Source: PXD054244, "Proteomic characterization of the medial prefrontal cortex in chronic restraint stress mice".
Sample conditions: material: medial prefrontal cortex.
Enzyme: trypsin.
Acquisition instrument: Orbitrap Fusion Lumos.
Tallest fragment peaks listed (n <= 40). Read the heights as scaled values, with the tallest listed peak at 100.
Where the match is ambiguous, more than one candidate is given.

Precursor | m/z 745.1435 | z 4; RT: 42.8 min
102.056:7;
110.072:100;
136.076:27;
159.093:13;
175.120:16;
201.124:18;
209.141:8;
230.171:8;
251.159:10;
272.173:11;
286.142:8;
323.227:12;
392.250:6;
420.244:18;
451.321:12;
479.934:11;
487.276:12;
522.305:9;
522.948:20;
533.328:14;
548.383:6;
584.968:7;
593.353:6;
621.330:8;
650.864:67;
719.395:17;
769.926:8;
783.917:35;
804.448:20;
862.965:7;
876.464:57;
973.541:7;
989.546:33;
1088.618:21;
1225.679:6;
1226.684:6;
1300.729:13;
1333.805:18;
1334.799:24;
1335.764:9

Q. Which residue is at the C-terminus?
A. R (arginine).

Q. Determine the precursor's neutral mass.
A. The calculation (m/z − 1.00728) × 4 returns 2976.545 Da.

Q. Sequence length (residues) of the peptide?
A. Its length is 22 residues.

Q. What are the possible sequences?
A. (tmtpro)-TRPAQDLVDHEWHVLPQESIFR
Confidence: fairly high, 90%
Next best: -

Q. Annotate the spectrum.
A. [(102.056, "imm E"), (110.072, "imm H"), (159.093, "imm W"), (175.120, "y1"), (201.124, "int. SI"), (479.934, "b10+++"), (487.276, "b6++"), (522.305, "y4"), (522.948, "b11+++"), (584.968, "b12+++"), (593.353, "b8++"), (650.864, "b9++"), (719.395, "b10++"), (783.917, "b11++"), (876.464, "y7"), (973.541, "b6"), (989.546, "y8"), (1088.618, "y9"), (1225.679, "y10"), (1226.684, "y10 13C"), (1300.729, "b9")]

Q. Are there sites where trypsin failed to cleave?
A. The peptide contains none.

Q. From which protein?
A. Acetylcholinesterase (Ache, P21836), residues 306 to 327.

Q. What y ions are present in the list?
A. y1, y4, y7, y8, y9 and y10.

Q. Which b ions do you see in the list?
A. b6, b8, b9, b10, b11 and b12.